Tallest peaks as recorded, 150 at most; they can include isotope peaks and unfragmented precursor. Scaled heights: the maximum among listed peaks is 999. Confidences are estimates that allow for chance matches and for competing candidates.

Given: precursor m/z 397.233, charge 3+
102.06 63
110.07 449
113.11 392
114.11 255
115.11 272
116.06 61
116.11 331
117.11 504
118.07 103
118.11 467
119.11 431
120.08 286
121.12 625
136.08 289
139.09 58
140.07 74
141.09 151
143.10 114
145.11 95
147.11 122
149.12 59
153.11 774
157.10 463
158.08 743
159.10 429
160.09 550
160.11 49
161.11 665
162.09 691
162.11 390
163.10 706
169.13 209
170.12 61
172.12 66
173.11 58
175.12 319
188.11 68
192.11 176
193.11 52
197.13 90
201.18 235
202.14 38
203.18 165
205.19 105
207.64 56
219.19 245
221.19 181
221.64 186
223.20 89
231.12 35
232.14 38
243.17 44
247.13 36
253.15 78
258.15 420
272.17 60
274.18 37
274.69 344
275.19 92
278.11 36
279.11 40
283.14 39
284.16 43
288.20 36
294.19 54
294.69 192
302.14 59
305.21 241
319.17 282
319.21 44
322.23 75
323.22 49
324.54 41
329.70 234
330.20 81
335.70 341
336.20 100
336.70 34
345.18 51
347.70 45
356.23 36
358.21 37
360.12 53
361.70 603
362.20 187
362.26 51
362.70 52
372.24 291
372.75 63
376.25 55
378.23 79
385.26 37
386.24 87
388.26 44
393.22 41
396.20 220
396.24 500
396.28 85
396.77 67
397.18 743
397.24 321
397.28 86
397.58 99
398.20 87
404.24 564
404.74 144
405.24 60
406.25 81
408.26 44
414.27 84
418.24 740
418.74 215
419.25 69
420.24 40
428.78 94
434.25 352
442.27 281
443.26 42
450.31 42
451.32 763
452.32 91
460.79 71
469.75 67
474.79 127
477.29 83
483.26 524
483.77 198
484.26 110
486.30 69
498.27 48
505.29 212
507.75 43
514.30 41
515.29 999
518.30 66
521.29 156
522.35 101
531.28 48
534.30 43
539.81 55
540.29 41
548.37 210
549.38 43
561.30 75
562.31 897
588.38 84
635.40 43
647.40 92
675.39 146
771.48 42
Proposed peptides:
  [iTRAQ8plex]-EAGLPVSGR, confident, 99%
Modified residues: an iTRAQ 8-plex tag on the N-terminus; Formula: C44[13C]7H88N15[15N]O16; Monoisotopic mass: 1188.6769 Da; Bonds covered: 8 of 8; Measured neutral mass: 1188.677 Da; Order not fixed by the main ion series: none
Interpreted peaks: 515.29 y5, 562.31 b3, 418.24 y4, 121.12 tag reporter, 160.09 y3²⁺, 117.11 tag reporter, 118.11 tag reporter, 119.11 tag reporter, 258.15 y5²⁺, 113.11 tag reporter, 434.25 b1, 116.11 tag reporter, 397.24 int(LPVS), 175.12 y1, 319.17 y3, 115.11 tag reporter, 114.11 tag reporter, 505.29 b2, 675.39 b4, 477.29 a2, 406.25 a1, 102.06 immonium E, 302.14 y3-NH3, 498.27 y5-NH3, 232.14 y2

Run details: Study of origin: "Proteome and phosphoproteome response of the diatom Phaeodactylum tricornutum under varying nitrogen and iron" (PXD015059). Species: Phaeodactylum tricornutum. Conditions of this sample: material: cells. Enzyme used for proteolysis: trypsin. The mass spectrometer used for acquisition was LTQ Orbitrap Velos.